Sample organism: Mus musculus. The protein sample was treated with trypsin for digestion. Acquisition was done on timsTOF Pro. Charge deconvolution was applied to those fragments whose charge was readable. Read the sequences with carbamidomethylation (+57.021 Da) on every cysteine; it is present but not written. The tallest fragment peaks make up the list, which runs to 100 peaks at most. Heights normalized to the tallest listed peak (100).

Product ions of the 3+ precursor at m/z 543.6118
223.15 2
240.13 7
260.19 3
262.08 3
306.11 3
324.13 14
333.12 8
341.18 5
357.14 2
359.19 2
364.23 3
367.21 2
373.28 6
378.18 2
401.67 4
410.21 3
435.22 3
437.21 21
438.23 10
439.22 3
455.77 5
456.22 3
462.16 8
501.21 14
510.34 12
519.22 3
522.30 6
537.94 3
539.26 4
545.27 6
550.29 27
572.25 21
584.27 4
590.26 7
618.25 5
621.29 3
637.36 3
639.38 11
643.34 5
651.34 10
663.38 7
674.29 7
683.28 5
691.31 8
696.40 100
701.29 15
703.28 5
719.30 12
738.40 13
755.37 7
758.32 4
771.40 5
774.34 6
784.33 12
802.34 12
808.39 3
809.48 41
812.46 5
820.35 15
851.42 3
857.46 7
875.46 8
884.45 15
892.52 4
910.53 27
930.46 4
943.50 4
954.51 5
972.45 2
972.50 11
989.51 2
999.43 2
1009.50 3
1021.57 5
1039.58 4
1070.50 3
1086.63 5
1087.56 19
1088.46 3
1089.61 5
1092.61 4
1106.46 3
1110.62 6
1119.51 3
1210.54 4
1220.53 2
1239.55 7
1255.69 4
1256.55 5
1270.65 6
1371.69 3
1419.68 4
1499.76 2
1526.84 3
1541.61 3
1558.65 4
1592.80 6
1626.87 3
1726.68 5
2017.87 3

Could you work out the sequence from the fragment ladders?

The 3+ precursor ion, m/z 543.6118, has neutral mass 1627.814 Da.

Series: y; read from: C-terminus; start: water plus a proton (19.018):
y2 260.19: +241.17 = possibly K + L/I (order not shown)
y3 373.28: +113.09 = L/I
y4 510.34: +137.06 = H
y5 639.38: +129.04 = E
y6 696.40: +57.02 = G
y7 809.48: +113.08 = L/I
y8 910.53: +101.05 = T
y9 1039.58: +129.05 = E
y10 1110.62: +71.04 = A
y11 1270.65: +160.03 = C(+57.02)
y12 1371.69: +101.04 = T
Gap from the last y ion to MH+: 257.13 = possibly A + W, or E + K, or R + T (order not shown)

b series from the N-terminal end, starting value H+ (1.007):
b? 359.19: +358.18 = a gap, left open
b? 519.22: +160.03 = C(+57.02)
b? 590.26: +71.04 = A
b? 719.30: +129.04 = E
b? 820.35: +101.05 = T
b? 1119.51: +299.16 = possibly L/I + W (order not shown)

That gives {257.13}TCAETLGEHL{241.17}; these steps do not settle the rest. L = Leu or Ile.

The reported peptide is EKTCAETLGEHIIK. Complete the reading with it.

257.13 = EK (calculated 257.138)
241.17 = IK (calculated 241.179)
Total: 1627.824 Da calculated, 1627.814 Da from the precursor.

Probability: 99%
Labelled peaks: b(2)-H2O 240.13, y(2) 260.19, internal TC 262.08, internal GEH 324.13, b(3)-H2O 341.18, b(3) 359.19, internal HII 364.23, y(3) 373.28, b(7)-H2O²⁺ 401.67, internal LGEH 437.21, y(8)²⁺ 455.77, internal TCAE 462.16, b(4)-H2O 501.21, y(4) 510.34, b(4) 519.22, p-NH3³⁺ 537.94, b(5)-H2O 572.25, b(5) 590.26, y(5) 639.38, a(6) 691.31, y(6) 696.40, b(6)-H2O 701.29, b(6) 719.30, b(7)-H2O 802.34, y(7) 809.48, b(7) 820.35, y(8)-H2O 892.52, y(8) 910.53, b(9)-H2O 972.45, y(9)-H2O 1021.57, y(9) 1039.58, y(10)-H2O 1092.61, y(10) 1110.62, b(10) 1119.51, b(11)-NH3 1239.55, b(11) 1256.55, y(11) 1270.65, y(12) 1371.69